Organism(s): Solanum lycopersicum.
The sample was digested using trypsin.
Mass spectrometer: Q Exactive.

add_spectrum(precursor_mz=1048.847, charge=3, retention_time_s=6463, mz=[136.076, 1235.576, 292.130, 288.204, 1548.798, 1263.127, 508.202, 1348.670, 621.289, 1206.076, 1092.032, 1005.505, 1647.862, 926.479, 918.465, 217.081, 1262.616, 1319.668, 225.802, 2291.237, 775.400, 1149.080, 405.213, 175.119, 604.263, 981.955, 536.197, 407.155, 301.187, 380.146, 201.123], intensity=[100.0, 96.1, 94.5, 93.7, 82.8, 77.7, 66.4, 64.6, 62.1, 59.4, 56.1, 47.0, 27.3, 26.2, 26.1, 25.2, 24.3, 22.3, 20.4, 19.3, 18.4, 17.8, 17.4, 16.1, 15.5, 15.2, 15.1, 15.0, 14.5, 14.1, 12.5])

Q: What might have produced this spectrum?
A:
1. TDYQLIDISEDGFVSLLTESGNTKDDLR (confident)

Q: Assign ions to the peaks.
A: imm Y (136.076), y(1) (175.119), internal-IS (201.123), b(2) (217.081), y(2) (288.204), internal-YQ (292.130), b(3) (380.146), internal-YQL (405.213), internal-DYQ (407.155), b(4) (508.202), b(5)-NH3 (604.263), b(5) (621.289), y(8) (918.465), y(17)(2+) (926.479), y(9) (1005.505), y(20)(2+) (1092.032), y(22)(2+) (1206.076), y(11) (1235.576), y(23)(2+) (1262.616), y(12) (1348.670), y(14) (1548.798), y(15) (1647.862)

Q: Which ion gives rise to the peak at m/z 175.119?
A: mz=175.119; ion=y(1); description=the last residue (R), charge 1+

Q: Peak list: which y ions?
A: y1, y2, y8, y9, y11, y12, y14, y15, y17, y20, y22 and y23.